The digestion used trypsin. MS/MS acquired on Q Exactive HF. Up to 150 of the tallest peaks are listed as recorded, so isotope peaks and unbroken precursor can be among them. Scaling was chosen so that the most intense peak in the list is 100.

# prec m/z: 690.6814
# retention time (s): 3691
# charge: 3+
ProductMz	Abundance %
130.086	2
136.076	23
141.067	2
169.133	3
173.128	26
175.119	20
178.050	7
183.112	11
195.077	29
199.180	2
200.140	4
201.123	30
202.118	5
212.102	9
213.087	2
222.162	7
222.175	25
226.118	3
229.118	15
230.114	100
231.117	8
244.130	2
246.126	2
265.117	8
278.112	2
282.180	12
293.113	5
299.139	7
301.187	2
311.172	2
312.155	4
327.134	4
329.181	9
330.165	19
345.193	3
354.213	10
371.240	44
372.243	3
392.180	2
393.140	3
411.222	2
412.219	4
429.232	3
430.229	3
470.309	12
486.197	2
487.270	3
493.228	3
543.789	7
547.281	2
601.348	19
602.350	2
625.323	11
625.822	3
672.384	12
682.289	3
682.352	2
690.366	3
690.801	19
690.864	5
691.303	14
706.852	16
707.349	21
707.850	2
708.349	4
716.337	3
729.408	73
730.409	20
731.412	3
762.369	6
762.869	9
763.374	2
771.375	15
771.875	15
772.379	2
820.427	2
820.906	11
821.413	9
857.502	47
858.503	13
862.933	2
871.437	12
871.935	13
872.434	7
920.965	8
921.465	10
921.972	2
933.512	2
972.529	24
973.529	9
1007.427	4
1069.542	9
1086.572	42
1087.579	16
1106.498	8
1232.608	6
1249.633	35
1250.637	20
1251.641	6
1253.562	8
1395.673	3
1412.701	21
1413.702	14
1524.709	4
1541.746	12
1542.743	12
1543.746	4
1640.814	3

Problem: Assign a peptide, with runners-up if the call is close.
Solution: TQVTVEYYNDKGAMVPVR (99%)

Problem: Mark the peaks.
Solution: y1 175.119 | y3 371.240 | y4 470.309 | y5 601.348 | y6 672.384 | y7 729.408 | y8 857.502 | y9 972.529 | y10 1086.572 | y10++ 543.789 | y11 1249.633 | y11++ 625.323 | y12 1412.701 | y12++ 706.852 | y13 1541.746 | y13++ 771.375 | y14 1640.814 | y14++ 820.906 | y15++ 871.437 | y16++ 920.965 | b2 230.114 | b3 329.181 | b4 430.229 | y3-NH3 354.213 | y10-NH3 1069.542 | y11-NH3 1232.608 | y12-NH3 1395.673 | y13-NH3 1524.709 | y13-H2O++ 762.369 | b2-H2O 212.102 | b2-NH3 213.087 | b3-H2O 311.172 | b3-NH3 312.155 | b4-H2O 412.219 | a2 202.118 | a3 301.187 | int VT-CO 173.128 | int VT-H2O 183.112 | int VT 201.123 | int VE 229.118 | int MV 231.117 | int DK 244.130 | int EY-CO 265.117 | int YN 278.112 | int EY 293.113 | int YY-CO 299.139 | int YY 327.134 | int TVE 330.165 | int VEY 392.180 | int YND 393.140 | int VTVE 429.232 | int TVEY 493.228 | Imm-Y 136.076 | y3 isotope 372.243 | y5 isotope 602.350 | y11++ isotope 625.822 | y12++ isotope 707.349 | y12++ 2nd isotope 707.850 | y7 isotope 730.409 | y7 2nd isotope 731.412 | y13-H2O++ isotope 762.869 | y13-H2O++ 2nd isotope 763.374 | y13++ isotope 771.875 | y13++ 2nd isotope 772.379 | y14++ isotope 821.413 | y8 isotope 858.503 | y15++ isotope 871.935 | y15++ 2nd isotope 872.434 | y16++ isotope 921.465 | y16++ 2nd isotope 921.972 | y9 isotope 973.529 | y10 isotope 1087.579 | y11 isotope 1250.637 | y11 2nd isotope 1251.641 | y12 isotope 1413.702 | y13 isotope 1542.743 | y13 2nd isotope 1543.746

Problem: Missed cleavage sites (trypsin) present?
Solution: The enzyme failed to cut after K11, giving a count of 1.

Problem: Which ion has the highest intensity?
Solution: The identity of the m/z 230.114 peak is b2: the first 2 residues (TQ), charge 1+.